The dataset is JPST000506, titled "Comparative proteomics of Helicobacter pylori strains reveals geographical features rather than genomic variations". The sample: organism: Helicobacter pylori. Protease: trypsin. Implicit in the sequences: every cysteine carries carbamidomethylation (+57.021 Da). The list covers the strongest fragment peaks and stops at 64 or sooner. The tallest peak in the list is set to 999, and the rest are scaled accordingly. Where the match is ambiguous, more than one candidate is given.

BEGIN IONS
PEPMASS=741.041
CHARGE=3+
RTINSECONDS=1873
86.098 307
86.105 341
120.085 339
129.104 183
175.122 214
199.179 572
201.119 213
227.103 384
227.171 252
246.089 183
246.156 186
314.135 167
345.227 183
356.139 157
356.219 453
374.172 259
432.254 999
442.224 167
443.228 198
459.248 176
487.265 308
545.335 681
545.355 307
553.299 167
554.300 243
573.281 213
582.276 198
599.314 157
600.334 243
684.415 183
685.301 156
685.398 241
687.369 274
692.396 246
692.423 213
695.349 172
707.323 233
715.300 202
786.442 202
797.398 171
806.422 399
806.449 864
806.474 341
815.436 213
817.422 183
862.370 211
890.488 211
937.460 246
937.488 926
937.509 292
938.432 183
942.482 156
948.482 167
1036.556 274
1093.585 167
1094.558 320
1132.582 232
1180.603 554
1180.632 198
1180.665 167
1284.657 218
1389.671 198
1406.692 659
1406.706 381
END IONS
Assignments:
175.122	y1
246.156	y2
345.227	y3
432.254	y4
545.335	y5
692.396	y6
806.449	y7
937.488	y8
1036.556	y9
1093.585	y10
1180.603	y11
1406.706	y13
227.171	b2
356.219	b3
487.265	b4
600.334	b5
687.369	b6
815.436	b7
1284.657	b12
1389.671	y13-NH3
695.349	y13-NH3 2+
199.179	a2
227.103	internal-PE
246.089	internal-MN
314.135	internal-PES
374.172	internal-LEM
86.098	imm(L/I)
Leading candidate: LLEMISQPESGVMNFLSVAR
P(correct): 0.99
Formula: C97H161N25O30S2; Calculated monoisotopic mass: 2220.1283 Da; Bonds covered: 17 of 19; Observed mass: 2220.101 Da